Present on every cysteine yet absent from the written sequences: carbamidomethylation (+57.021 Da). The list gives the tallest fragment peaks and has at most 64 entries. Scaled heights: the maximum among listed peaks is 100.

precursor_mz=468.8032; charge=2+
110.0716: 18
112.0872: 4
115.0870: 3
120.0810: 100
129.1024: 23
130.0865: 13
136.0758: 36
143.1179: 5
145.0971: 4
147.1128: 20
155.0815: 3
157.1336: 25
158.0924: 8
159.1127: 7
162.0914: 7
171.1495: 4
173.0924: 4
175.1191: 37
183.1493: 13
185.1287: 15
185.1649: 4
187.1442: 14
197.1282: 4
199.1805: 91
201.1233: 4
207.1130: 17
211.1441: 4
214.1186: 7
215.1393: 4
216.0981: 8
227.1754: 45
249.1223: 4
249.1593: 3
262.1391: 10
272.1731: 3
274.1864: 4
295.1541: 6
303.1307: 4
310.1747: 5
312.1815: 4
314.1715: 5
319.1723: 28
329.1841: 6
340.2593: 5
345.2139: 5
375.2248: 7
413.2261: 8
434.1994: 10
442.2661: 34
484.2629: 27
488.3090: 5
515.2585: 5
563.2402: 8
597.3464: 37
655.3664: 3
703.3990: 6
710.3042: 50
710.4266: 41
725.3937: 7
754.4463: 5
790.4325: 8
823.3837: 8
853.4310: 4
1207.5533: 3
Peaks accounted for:
- 110.0716: imm(H)
- 112.0872: imm(R-NH3)
- 158.0924: y1-NH3
- 175.1191: y1
- 199.1805: a2
- 227.1754: b2
- 295.1541: y2-NH3
- 312.1815: y2
- 340.2593: b3
- 413.2261: y3
- 484.2629: y4
- 597.3464: y5
- 710.4266: y6
Ranked matches:
1. LLLLATHR, confident
Molecular formula: C43H77N13O10
Intensity explained: 36%
Bond coverage: 6 of 7
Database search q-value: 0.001
Observed mass: 935.592 Da
Order not fixed by the main ion series: none

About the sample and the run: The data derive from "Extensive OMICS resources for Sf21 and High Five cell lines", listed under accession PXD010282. The study's record names Spodoptera frugiperda and Trichoplusia ni. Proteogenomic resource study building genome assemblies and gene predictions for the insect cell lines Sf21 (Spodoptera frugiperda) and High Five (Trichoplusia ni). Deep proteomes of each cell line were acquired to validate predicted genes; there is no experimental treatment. Experimental condition: strain: Sf21; material: cells; extract: tryptic peptides, high pH reversed-phase prefractionated; method: MaxQuant Andromeda peak list, HCD FTMS. The peptides result from digestion with trypsin. Peaks come from MaxQuant's processed lists, in which most multiply charged fragments are given as 1+.